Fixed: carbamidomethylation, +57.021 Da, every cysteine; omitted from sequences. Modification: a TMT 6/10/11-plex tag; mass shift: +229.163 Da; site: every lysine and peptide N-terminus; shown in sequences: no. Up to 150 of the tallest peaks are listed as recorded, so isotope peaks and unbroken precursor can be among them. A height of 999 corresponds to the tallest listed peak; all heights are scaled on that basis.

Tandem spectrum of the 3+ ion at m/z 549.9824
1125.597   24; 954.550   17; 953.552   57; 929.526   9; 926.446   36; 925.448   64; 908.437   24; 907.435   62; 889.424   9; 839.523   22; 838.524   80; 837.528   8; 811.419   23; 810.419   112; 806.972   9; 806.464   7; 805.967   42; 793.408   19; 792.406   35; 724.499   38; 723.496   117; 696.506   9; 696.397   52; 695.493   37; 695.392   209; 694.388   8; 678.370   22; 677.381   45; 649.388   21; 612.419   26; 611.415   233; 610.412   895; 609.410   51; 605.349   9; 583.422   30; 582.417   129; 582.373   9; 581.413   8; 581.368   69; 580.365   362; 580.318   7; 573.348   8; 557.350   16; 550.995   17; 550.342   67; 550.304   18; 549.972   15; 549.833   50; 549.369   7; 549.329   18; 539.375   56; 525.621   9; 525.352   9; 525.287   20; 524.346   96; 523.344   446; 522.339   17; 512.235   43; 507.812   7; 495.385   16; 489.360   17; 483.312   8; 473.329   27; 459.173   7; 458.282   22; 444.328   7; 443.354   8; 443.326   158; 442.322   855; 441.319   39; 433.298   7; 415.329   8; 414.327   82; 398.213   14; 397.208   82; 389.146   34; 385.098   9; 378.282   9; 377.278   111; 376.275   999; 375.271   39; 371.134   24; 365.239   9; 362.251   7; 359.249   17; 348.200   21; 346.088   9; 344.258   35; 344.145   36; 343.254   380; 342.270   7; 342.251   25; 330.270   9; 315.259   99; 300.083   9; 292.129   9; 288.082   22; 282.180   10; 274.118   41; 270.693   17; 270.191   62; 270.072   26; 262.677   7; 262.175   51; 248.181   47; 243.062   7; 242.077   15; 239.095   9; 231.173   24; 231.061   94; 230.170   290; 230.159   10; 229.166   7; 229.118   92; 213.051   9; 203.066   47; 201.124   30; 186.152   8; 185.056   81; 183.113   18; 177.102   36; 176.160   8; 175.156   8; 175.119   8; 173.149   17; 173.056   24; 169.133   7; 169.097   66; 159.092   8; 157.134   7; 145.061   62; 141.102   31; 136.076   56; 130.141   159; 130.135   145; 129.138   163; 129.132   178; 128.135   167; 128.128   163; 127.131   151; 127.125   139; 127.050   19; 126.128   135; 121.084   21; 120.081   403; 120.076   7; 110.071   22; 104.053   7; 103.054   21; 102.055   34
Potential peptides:
* LVPALDDN[+0.9840]GFK [99%]
Theoretical neutral mass: 1646.9285 Da
Error: -1.9 ppm
Intensity explained: 86%
Protein: glutathione transferase (A0A976XHZ0)
Position in protein: 52-62
Fragment assignments: 376.28 [y1 +K], 523.34 [y2 +F], 262.18 [y2^2], 580.37 [y3 +G], 695.39 [y4 +N[+0.9840]], 348.20 [y4^2], 810.42 [y5 +D], 925.45 [y6 +D], 343.25 [b1 +L], 442.32 [b2 +V], 539.38 [b3 +P], 610.41 [b4 +A], 723.50 [b5 +L], 838.52 [b6 +D], 953.55 [b7 +D], 1125.60 [b9 +N[+0.9840]G], 359.25 [y1-NH3], 677.38 [y4-H2O], 678.37 [y4-NH3], 792.41 [y5-H2O], 907.44 [y6-H2O], 315.26 [a1], 414.33 [a2], 582.42 [a4], 141.10 [int. PA-CO], 145.06 [int. N[+0.9840]G-CO], 169.10 [int. PA], 173.06 [int. N[+0.9840]G], 201.12 [int. LD-CO], 203.07 [int. DD-CO], 229.12 [int. LD], 231.06 [int. DD], 282.18 [int. PAL], 288.08 [int. DN[+0.9840]G], 344.15 [int. LDD], 346.09 [int. DDN[+0.9840]], 397.21 [int. PALD], 459.17 [int. LDDN[+0.9840]], 512.24 [int. PALDD], 120.08 [imm(F)], 230.17 [intact tag], 126.13 [reporter ion], 127.13 [reporter ion], 127.13 [reporter ion], 128.13 [reporter ion], 128.14 [reporter ion], 129.13 [reporter ion], 129.14 [reporter ion], 130.14 [reporter ion], 130.14 [reporter ion], 121.08 [imm(F)+i], 231.17 [intact tag+i], 262.68 [y2^2+i], 344.26 [b1+i], 377.28 [y1+i], 378.28 [y1+2i], 398.21 [int. PALD+i], 415.33 [a2+i], 443.33 [b2+i], 444.33 [b2+2i], 524.35 [y2+i], 525.35 [y2+2i], 581.37 [y3+i], 582.37 [y3+2i], 583.42 [a4+i], 611.42 [b4+i], 612.42 [b4+2i], 696.40 [y4+i], 724.50 [b5+i], 793.41 [y5-H2O+i], 811.42 [y5+i], 839.52 [b6+i], 908.44 [y6-H2O+i], 926.45 [y6+i], 954.55 [b7+i]

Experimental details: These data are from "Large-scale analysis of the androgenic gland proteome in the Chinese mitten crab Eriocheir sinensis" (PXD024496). Sample from Eriocheir sinensis. Sample details: material: androgenic gland. Proteins were proteolysed with trypsin. Fragmentation was carried out by HCD, with Q Exactive HF as the instrument.